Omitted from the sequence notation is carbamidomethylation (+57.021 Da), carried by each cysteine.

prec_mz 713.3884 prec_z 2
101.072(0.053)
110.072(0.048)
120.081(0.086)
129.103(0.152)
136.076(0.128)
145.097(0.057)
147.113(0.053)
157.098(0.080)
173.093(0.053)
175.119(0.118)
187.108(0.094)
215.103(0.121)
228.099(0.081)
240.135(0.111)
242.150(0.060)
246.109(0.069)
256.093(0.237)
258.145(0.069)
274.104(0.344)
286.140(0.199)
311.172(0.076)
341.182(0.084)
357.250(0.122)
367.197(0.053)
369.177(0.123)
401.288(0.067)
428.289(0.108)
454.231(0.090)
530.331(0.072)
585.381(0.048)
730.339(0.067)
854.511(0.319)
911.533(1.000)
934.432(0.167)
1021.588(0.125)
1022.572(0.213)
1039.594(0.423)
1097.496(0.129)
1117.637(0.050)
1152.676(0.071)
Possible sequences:
- DGTLQGPNLELLR: 0.99
Modified residues: none
Monoisotopic mass: 1424.7623 Da
Explained intensity: 60%
Bonds covered: 7 of 12
Protein: Phosphoribosyl isomerase A (priA1, A0ABY3Z9H4)
Residues: 171-183
Protein's organism: Streptomyces rimosus
Measured neutral mass: 1424.762 Da
Order taken from the database: D1-T3, P7-L9
Interpreted peaks:
101.072(0.053) "imm Q"
110.072(0.048) "?"
120.081(0.086) "?"
129.103(0.152) "?"
136.076(0.128) "?"
145.097(0.057) "?"
147.113(0.053) "?"
157.098(0.080) "?"
173.093(0.053) "?"
175.119(0.118) "y1"
187.108(0.094) "?"
215.103(0.121) "?"
228.099(0.081) "?"
240.135(0.111) "?"
242.150(0.060) "int. LQ"
246.109(0.069) "a3"
256.093(0.237) "b3-H2O"
258.145(0.069) "?"
274.104(0.344) "b3"
286.140(0.199) "?"
311.172(0.076) "?"
341.182(0.084) "?"
357.250(0.122) "?"
367.197(0.053) "?"
369.177(0.123) "b4-H2O"
401.288(0.067) "y3"
428.289(0.108) "?"
454.231(0.090) "int. PNLE"
530.331(0.072) "y4"
585.381(0.048) "?"
730.339(0.067) "?"
854.511(0.319) "y7"
911.533(1.000) "y8"
934.432(0.167) "?"
1021.588(0.125) "y9-H2O"
1022.572(0.213) "y9-NH3"
1039.594(0.423) "y9"
1097.496(0.129) "?"
1117.637(0.050) "?"
1152.676(0.071) "y10"

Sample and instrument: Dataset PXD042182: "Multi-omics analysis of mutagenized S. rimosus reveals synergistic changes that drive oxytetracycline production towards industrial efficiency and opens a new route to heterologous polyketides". Sampled organism(s): Streptomyces rimosus subsp. rimosus. Experimental condition: material: cells. Protein cleavage by trypsin. Spectrometer: Q Exactive HF. These are deconvoluted peaks, so an ion of higher charge, the precursor included, can appear at its 1+ m/z.